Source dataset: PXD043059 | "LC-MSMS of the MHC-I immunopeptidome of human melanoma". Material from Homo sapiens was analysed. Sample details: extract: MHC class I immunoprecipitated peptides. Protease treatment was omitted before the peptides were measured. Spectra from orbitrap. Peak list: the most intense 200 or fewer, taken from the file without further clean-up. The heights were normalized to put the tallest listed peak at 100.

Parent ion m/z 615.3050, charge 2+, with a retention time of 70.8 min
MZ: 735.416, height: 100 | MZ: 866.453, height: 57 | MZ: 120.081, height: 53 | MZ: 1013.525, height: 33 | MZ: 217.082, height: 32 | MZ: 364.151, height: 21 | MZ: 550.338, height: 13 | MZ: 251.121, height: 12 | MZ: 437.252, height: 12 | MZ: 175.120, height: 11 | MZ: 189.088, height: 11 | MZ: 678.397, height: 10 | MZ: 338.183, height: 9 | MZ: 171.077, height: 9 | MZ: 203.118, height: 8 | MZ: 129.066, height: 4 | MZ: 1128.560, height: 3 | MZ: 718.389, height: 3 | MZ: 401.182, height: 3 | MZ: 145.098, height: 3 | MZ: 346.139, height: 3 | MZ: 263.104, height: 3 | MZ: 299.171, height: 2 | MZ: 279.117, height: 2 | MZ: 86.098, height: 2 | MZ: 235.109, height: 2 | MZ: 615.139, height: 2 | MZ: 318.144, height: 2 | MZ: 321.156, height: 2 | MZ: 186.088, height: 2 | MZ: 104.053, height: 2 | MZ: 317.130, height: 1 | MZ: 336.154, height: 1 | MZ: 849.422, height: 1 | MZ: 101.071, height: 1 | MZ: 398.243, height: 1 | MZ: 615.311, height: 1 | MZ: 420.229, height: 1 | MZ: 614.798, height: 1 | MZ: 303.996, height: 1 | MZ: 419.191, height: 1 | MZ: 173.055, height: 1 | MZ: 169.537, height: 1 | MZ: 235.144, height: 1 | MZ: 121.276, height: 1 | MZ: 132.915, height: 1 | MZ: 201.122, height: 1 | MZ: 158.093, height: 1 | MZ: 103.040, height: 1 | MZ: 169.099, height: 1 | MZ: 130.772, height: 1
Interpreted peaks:
86.098	immonium L/I
101.071	immonium Q
104.053	immonium M
120.081	immonium F
158.093	y1-NH3
175.120	y1
186.088	internal GQ
189.088	a2
217.082	b2
235.109	internal DF-CO
251.121	internal FM-CO
263.104	internal DF
279.117	internal FM
299.171	internal GQI
317.130	internal MGQ
321.156	y2-NH3
336.154	a3
338.183	y2
346.139	b3-H2O
364.151	b3
398.243	internal GQIV
420.229	y3-NH3
437.252	y3
550.338	y4
678.397	y5
718.389	y6-NH3
735.416	y6
849.422	y7-NH3
866.453	y7
1013.525	y8
1128.560	y9
What it could be:
1. TDFMGQIVYR, high, 99%
Modified residues: none; Chemical formula: C55H84N14O16S; Precursor error: +3.6 ppm; Protein's organism: Homo sapiens; Measured neutral mass: 1228.595 Da; Residues the ladder does not order: none